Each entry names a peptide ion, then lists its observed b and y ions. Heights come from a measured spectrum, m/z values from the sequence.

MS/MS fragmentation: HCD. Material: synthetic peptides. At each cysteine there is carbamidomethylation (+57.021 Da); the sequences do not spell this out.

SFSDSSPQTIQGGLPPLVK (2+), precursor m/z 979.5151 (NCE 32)
pico 147.11 intens. 43 "y1"
pico 235.11 intens. 124 "b2"
pico 246.18 intens. 55 "y2"
pico 322.14 intens. 33 "b3"
pico 359.27 intens. 13 "y3"
pico 437.17 intens. 48 "b4"
pico 456.32 intens. 103 "y4"
pico 524.20 intens. 28 "b5"
pico 553.37 intens. 999 "y5"
pico 611.23 intens. 23 "b6"
pico 666.45 intens. 25 "y6"
pico 674.40 intens. 113 "y13++"
pico 717.92 intens. 8 "y14++"
pico 723.48 intens. 35 "y7"
pico 780.50 intens. 194 "y8"
pico 836.34 intens. 9 "b8"
pico 908.56 intens. 158 "y9"
pico 937.39 intens. 11 "b9"
pico 1021.64 intens. 88 "y10"
pico 1050.47 intens. 8 "b10"
pico 1122.69 intens. 94 "y11"
pico 1250.75 intens. 19 "y12"
pico 1292.58 intens. 7 "b13"
pico 1347.80 intens. 220 "y13"
pico 1405.66 intens. 8 "b14"
pico 1434.83 intens. 28 "y14"
pico 1521.86 intens. 11 "y15"
pico 1636.89 intens. 4 "y16"

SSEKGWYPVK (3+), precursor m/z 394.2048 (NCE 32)
pico 147.11 intens. 735 "y1"
pico 172.12 intens. 132 "y3++"
pico 175.07 intens. 154 "b2"
pico 246.18 intens. 307 "y2"
pico 304.11 intens. 8 "b3"
pico 343.23 intens. 999 "y3"
pico 432.21 intens. 29 "b4"
pico 439.25 intens. 94 "y7++"
pico 489.23 intens. 64 "b5"
pico 503.77 intens. 10 "y8++"
pico 506.30 intens. 211 "y4"
pico 547.29 intens. 63 "y9++"
pico 675.31 intens. 86 "b6"
pico 692.38 intens. 32 "y5"
pico 749.40 intens. 295 "y6"
pico 838.37 intens. 27 "b7"
pico 877.49 intens. 72 "y7"

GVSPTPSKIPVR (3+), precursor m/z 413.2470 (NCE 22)
pico 157.10 intens. 136 "b2"
pico 175.12 intens. 9 "y1"
pico 186.12 intens. 14 "y3++"
pico 242.67 intens. 7 "y4++"
pico 244.13 intens. 34 "b3"
pico 274.19 intens. 2 "y2"
pico 350.23 intens. 2 "y6++"
pico 371.24 intens. 80 "y3"
pico 398.76 intens. 97 "y7++"
pico 449.28 intens. 57 "y8++"
pico 484.32 intens. 13 "y4"
pico 497.81 intens. 139 "y9++"
pico 532.31 intens. 52 "b11++"
pico 541.32 intens. 999 "y10++"
pico 612.42 intens. 5 "y5"
pico 699.45 intens. 6 "y6"
pico 754.41 intens. 3 "b8"
pico 796.50 intens. 67 "y7"
pico 897.55 intens. 9 "y8"

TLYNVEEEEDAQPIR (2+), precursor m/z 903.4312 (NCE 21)
pico 175.12 intens. 153 "y1"
pico 215.14 intens. 222 "b2"
pico 288.20 intens. 20 "y2"
pico 378.20 intens. 111 "b3"
pico 385.26 intens. 999 "y3"
pico 492.25 intens. 178 "b4"
pico 513.31 intens. 221 "y4"
pico 584.35 intens. 111 "y5"
pico 591.31 intens. 326 "b5"
pico 657.81 intens. 17 "y11++"
pico 699.38 intens. 167 "y6"
pico 714.83 intens. 44 "y12++"
pico 720.36 intens. 112 "b6"
pico 796.37 intens. 619 "y13++"
pico 828.42 intens. 195 "y7"
pico 849.40 intens. 115 "b7"
pico 852.91 intens. 14 "y14++"
pico 957.46 intens. 253 "y8"
pico 978.44 intens. 62 "b8"
pico 1086.51 intens. 397 "y9"
pico 1107.48 intens. 68 "b9"
pico 1215.55 intens. 936 "y10"
pico 1222.51 intens. 90 "b10"
pico 1293.55 intens. 147 "b11"
pico 1314.62 intens. 240 "y11"
pico 1421.61 intens. 339 "b12"
pico 1428.66 intens. 268 "y12"
pico 1591.72 intens. 130 "y13"
pico 1631.74 intens. 48 "b14"

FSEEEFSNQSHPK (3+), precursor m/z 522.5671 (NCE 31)
pico 147.11 intens. 443 "y1"
pico 191.12 intens. 59 "y3++"
pico 235.11 intens. 324 "b2"
pico 244.17 intens. 999 "y2"
pico 364.15 intens. 72 "b3"
pico 381.22 intens. 155 "y3"
pico 399.20 intens. 170 "y7++"
pico 468.26 intens. 350 "y4"
pico 472.73 intens. 198 "y8++"
pico 493.19 intens. 122 "b4"
pico 537.25 intens. 115 "y9++"
pico 596.32 intens. 349 "y5"
pico 601.78 intens. 178 "y10++"
pico 622.24 intens. 234 "b5"
pico 666.30 intens. 318 "y11++"
pico 709.81 intens. 841 "y12++"
pico 797.39 intens. 722 "y7"
pico 944.46 intens. 356 "y8"
pico 1073.50 intens. 157 "y9"
pico 1202.54 intens. 116 "y10"

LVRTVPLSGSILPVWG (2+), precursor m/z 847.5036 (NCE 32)
pico 213.16 intens. 3 "b2"
pico 262.12 intens. 669 "y2"
pico 361.19 intens. 35 "y3"
pico 369.26 intens. 24 "b3"
pico 433.78 intens. 22 "b8++"
pico 458.24 intens. 459 "y4"
pico 462.29 intens. 22 "b9++"
pico 470.31 intens. 22 "b4"
pico 505.80 intens. 92 "b10++"
pico 562.35 intens. 27 "b11++"
pico 569.38 intens. 156 "b5"
pico 571.32 intens. 77 "y5"
pico 618.89 intens. 30 "b12++"
pico 666.43 intens. 5 "b6"
pico 667.41 intens. 49 "b13++"
pico 716.95 intens. 6 "b14++"
pico 779.51 intens. 63 "b7"
pico 809.99 intens. 87 "b15++"
pico 866.55 intens. 39 "b8"
pico 923.57 intens. 36 "b9"
pico 1010.60 intens. 179 "b10"
pico 1123.68 intens. 330 "b11"
pico 1125.63 intens. 11 "y11"
pico 1236.77 intens. 999 "b12"
pico 1333.82 intens. 5 "b13"
pico 1432.89 intens. 285 "b14"

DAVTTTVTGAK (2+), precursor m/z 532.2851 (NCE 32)
pico 147.11 intens. 82 "y1"
pico 187.07 intens. 518 "b2"
pico 218.15 intens. 20 "y2"
pico 275.17 intens. 84 "y3"
pico 286.14 intens. 161 "b3"
pico 339.20 intens. 7 "y7++"
pico 376.22 intens. 169 "y4"
pico 387.19 intens. 56 "b4"
pico 389.72 intens. 5 "y8++"
pico 439.25 intens. 5 "y9++"
pico 475.29 intens. 82 "y5"
pico 576.34 intens. 175 "y6"
pico 677.38 intens. 400 "y7"
pico 778.43 intens. 999 "y8"
pico 789.40 intens. 7 "b8"
pico 877.50 intens. 190 "y9"

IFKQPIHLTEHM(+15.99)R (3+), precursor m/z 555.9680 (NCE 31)
pico 175.12 intens. 112 "y1"
pico 230.11 intens. 20 "y3++"
pico 261.16 intens. 224 "b2"
pico 322.15 intens. 34 "y2"
pico 345.16 intens. 23 "y5++"
pico 389.25 intens. 36 "b3"
pico 401.70 intens. 69 "y6++"
pico 432.76 intens. 139 "b7++"
pico 459.21 intens. 134 "y3"
pico 470.23 intens. 378 "y7++"
pico 489.30 intens. 39 "b8++"
pico 517.31 intens. 183 "b4"
pico 526.77 intens. 62 "y8++"
pico 575.30 intens. 999 "y9++"
pico 588.26 intens. 115 "y4"
pico 614.37 intens. 45 "b5"
pico 639.32 intens. 216 "y10++"
pico 689.30 intens. 399 "y5"
pico 703.37 intens. 979 "y11++"
pico 727.45 intens. 35 "b6"
pico 776.91 intens. 690 "y12++"
pico 802.39 intens. 271 "y6"
pico 864.51 intens. 57 "b7"
pico 939.45 intens. 197 "y7"
pico 1052.53 intens. 33 "y8"
pico 1149.58 intens. 246 "y9"